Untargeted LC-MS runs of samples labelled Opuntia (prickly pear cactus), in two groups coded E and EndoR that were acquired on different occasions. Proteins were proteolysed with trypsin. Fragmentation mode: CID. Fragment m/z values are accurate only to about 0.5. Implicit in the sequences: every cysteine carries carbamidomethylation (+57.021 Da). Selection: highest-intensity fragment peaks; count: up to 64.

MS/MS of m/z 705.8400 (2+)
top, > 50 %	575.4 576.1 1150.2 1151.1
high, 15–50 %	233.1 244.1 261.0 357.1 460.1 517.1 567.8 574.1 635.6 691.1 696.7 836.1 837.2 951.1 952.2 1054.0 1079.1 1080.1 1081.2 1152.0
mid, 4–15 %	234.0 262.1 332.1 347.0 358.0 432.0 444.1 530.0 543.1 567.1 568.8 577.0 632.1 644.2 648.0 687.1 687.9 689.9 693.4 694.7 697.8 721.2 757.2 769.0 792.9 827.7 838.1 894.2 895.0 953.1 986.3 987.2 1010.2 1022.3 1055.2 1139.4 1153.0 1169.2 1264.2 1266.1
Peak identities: 233.1 a2, 261.0 b2, 332.1 b3, 357.1 y3, 358.0 y3+i, 432.0 a5, 460.1 b5, 517.1 y4, 574.1 y5, 575.4 y11(2+), 632.1 y12(2+), 689.9 b7, 696.7 precursor-18(2+), 721.2 y6, 836.1 y7, 894.2 b9, 951.1 y8, 952.2 y8+i, 1022.3 y9, 1079.1 y10, 1080.1 y10+i, 1150.2 y11, 1151.1 y11+i, 1264.2 b12
Proposed peptide: FIAGADDFGCPLK
Certainty: 99%
Explained intensity: 59%
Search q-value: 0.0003
Measured neutral mass: 1409.665 Da